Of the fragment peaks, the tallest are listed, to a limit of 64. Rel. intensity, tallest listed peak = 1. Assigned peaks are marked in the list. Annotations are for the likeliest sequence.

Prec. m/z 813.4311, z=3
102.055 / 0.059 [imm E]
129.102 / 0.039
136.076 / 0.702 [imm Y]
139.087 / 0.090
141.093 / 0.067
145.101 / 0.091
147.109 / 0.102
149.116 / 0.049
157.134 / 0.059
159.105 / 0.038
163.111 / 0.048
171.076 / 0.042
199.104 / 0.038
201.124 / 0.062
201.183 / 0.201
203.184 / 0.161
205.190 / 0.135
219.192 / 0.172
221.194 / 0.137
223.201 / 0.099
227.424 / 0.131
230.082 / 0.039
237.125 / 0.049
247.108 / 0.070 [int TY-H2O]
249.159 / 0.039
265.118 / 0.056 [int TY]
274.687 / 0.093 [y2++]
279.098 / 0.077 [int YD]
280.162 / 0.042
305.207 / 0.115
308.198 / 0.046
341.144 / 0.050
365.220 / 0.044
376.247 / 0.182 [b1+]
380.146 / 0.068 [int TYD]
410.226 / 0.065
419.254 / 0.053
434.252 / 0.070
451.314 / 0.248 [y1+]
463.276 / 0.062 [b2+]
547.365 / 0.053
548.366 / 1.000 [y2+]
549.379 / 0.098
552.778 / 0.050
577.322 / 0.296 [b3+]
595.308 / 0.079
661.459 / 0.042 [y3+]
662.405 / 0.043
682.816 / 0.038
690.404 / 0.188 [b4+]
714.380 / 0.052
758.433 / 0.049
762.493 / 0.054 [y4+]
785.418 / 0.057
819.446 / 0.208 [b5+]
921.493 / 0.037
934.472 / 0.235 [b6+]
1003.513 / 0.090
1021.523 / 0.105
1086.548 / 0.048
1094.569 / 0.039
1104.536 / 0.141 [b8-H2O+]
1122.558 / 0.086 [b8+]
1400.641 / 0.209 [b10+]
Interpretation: [iTRAQ8plex]-ASNLEN[Deamidated]STYDLYTIPK[iTRAQ8plex] - almost certain, 99%
PTMs: an iTRAQ 8-plex tag on the N-terminus, deamidation on N6 and an iTRAQ 8-plex tag on K16
Formula: C95[13C]14H172N24[15N]2O36
Precursor mass error: -5.1 ppm
Bonds covered: 12 of 15
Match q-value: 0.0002
Measured neutral mass: 2437.271 Da

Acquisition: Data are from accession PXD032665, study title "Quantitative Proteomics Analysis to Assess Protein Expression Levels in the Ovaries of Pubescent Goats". Material from Capra hircus was analysed. The sample: strain: Anhui white goat; material: ovary; itraq mix: prepubertal and pubertal ovaries. Cleaved with trypsin. Spectra from Q Exactive HF.